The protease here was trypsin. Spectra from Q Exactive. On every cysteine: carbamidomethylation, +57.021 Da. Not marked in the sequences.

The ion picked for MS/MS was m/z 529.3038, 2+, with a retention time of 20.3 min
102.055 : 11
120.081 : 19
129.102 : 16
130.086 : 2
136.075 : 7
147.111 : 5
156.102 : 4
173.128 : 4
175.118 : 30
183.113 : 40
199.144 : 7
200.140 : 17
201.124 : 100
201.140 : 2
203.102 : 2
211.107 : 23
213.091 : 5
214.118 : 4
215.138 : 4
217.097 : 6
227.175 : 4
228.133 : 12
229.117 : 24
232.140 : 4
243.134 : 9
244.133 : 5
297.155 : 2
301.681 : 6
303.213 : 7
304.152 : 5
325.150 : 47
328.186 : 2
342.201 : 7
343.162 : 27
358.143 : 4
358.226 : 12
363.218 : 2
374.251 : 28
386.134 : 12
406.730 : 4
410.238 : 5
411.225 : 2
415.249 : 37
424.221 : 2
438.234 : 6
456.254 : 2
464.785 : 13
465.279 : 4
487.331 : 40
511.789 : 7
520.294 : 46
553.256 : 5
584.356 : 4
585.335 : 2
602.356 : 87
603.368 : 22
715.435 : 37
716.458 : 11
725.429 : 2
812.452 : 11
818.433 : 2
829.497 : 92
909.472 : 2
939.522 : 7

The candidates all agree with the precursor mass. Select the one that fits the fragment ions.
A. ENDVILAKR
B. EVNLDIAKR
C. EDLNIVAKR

EVNLDIAKR, choice B. Matched b and y ion counts: 5 for A, 14 for B and 4 for C.

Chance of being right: 99%
Peak annotations:
  102.055 a1
  175.118 y1
  200.140 internal-AK
  201.124 a2
  211.107 b2-H2O
  214.118 internal-VN
  228.133 internal-NL
  229.117 b2
  301.681 y5++
  303.213 y2
  325.150 b3-H2O
  342.201 internal-LDI
  343.162 b3
  358.226 y6++
  374.251 y3
  406.730 y7-NH3++
  415.249 y7++
  438.234 b4-H2O
  456.254 b4
  464.785 y8++
  487.331 y4
  520.294 prec-H2O++
  553.256 b5-H2O
  584.356 y5-H2O
  585.335 y5-NH3
  602.356 y5
  715.435 y6
  812.452 y7-NH3
  829.497 y7